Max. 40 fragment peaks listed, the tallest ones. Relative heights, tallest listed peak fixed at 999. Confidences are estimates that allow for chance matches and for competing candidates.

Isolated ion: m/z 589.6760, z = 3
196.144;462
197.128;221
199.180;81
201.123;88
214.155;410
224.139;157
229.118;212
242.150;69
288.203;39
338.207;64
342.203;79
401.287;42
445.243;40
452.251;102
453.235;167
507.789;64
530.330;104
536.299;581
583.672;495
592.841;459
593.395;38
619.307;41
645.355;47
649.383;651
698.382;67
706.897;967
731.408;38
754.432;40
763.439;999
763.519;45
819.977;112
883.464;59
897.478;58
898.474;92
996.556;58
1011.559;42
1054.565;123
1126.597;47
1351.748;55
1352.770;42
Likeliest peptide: QIIDLIGVNRDEILR, firm, 99%
Error: +0.6 ppm; Backbone bonds with an ion: 11 of 14; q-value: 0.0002; From protein: Elongation factor 4 (lepA, Q8KCH0); Position in protein: 154-168; Organism: Chlorobaculum tepidum; Precursor neutral mass: 1766.006 Da; Order taken from the database: V8-R10, L14-R15
Marked peaks:
196.144;462 ?
197.128;221 ?
199.180;81 ?
201.123;88 ID-CO internal
214.155;410 a2
224.139;157 b2-H2O
229.118;212 ID internal
242.150;69 b2
288.203;39 y2
338.207;64 b3-NH3
342.203;79 IID internal
401.287;42 y3
445.243;40 ?
452.251;102 b4-H2O
453.235;167 b4-NH3
507.789;64 y8²⁺
530.330;104 y4
536.299;581 y9²⁺
583.672;495 prec-H2O³⁺
592.841;459 y10²⁺
593.395;38 ?
619.307;41 ?
645.355;47 y5
649.383;651 y11²⁺
698.382;67 y12-NH3²⁺
706.897;967 y12²⁺
731.408;38 b13-H2O²⁺
754.432;40 y13-H2O²⁺
763.439;999 y13²⁺
763.519;45 ?
819.977;112 y14²⁺
883.464;59 ?
897.478;58 ?
898.474;92 y7-NH3
996.556;58 y8-H2O
1011.559;42 ?
1054.565;123 y9-NH3
1126.597;47 ?
1351.748;55 ?
1352.770;42 ?

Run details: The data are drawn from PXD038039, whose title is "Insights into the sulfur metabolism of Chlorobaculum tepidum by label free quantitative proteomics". The sample analysed here came from Chlorobaculum tepidum TLS. The proteins underwent trypsin digestion. Ion dissociation was performed by HCD.